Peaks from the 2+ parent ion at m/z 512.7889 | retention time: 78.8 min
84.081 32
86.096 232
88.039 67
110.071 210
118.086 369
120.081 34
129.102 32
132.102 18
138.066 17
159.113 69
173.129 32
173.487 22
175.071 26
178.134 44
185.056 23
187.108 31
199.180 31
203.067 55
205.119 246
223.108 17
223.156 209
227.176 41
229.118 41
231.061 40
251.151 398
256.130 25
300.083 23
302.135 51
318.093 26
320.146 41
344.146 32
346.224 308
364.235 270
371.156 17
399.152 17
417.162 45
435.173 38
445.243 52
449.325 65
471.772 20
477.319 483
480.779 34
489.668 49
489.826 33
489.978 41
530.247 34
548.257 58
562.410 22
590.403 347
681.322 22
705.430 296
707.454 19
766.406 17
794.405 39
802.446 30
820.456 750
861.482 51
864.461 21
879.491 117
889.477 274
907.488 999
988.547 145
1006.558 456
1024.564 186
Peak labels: y1 +V at 118.086, y2 +S at 205.119, y3 +D at 320.146, y4 +D at 435.173, y5 +L at 548.257, b2 +HL at 251.151, b3 +L at 364.235, b4 +I at 477.319, b5 +L at 590.403, b6 +D at 705.430, b7 +D at 820.456, b8 +S at 907.488, y2-H2O at 187.108, y3-H2O at 302.135, y4-H2O at 417.162, y5-H2O at 530.247, b3-H2O at 346.224, b7-H2O at 802.446, b8-H2O at 889.477, b8-H2O²⁺ at 445.243, a2 at 223.156, a4 at 449.325, a5 at 562.410, a8 at 879.491, prec at 1024.564, int. DS-CO at 175.071, int. DS-H2O at 185.056, int. LL-CO at 199.180, int. DS at 203.067, int. LL at 227.176, int. LD at 229.118, int. DD at 231.061, int. DDS-H2O at 300.083, int. DDS at 318.093, int. LDD at 344.146, imm. L/I at 86.096, imm. D at 88.039, imm. H at 110.071
Match: HLLILDDSV (confidence 99%)
Mass error: +3.1 ppm | Matched intensity: 83% | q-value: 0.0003 | Source protein: Dolichyl-diphosphooligosaccharide--protein glycosyltransferase subunit 1 (RPN1, P04843) | Location: 304-312 | Stretches of unproven order: H1-L2

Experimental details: The sample analysed here came from Homo sapiens. Recorded for this sample: run type: fraction series; strain: SK-N-MC expressing HLA-A*02:01; material: cells; health: Ewing sarcoma; treatment: untreated; extract: HLA class I peptides (bb7.2 immunoprecipitation); fraction: 7. The peptides were not produced by a protease digestion step. Recorded on Orbitrap Fusion.